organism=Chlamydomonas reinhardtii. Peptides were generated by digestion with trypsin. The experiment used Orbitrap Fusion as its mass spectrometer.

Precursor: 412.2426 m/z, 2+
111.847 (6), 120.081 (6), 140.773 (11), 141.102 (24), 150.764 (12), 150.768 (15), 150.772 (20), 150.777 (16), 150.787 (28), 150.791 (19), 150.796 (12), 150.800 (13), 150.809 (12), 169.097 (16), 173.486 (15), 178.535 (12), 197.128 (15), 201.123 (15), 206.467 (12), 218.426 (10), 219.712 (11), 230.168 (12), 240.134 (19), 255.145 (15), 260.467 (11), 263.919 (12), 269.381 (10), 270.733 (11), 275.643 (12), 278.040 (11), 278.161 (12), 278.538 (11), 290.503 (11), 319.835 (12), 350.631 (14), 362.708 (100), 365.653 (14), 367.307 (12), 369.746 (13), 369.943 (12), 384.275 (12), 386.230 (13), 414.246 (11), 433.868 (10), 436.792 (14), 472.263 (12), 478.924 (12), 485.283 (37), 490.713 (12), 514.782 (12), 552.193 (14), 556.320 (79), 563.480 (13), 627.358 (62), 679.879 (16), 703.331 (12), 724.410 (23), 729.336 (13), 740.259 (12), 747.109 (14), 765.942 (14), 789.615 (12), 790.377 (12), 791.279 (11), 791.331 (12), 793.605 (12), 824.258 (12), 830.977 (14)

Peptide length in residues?
9 residues.

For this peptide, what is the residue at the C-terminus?
Arginine (R).

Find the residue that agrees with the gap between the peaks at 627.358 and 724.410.
Between the peaks lies a gap of 97.052, matching proline (P), for which the residue mass is 97.053.

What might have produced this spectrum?
VPAAAAAPR (confident, 99%)

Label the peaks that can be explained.
414.246 [y4+] | 485.283 [y5+] | 556.320 [y6+] | 627.358 [y7+] | 724.410 [y8+] | 362.708 [y8++] | 197.128 [b2+] | 255.145 [y2-NH3+] | 240.134 [PAA internal]

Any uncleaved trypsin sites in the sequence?
The peptide contains none.

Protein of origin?
Prolyl endopeptidase (CHLRE_17g697650v5, A0A2K3CNQ9), residues 207 to 215 (shared; other genes: 1).

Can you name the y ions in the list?
y4, y5, y6, y7 and y8.

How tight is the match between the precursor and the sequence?
m/z (calc) = 412.2429; error = -0.7 ppm.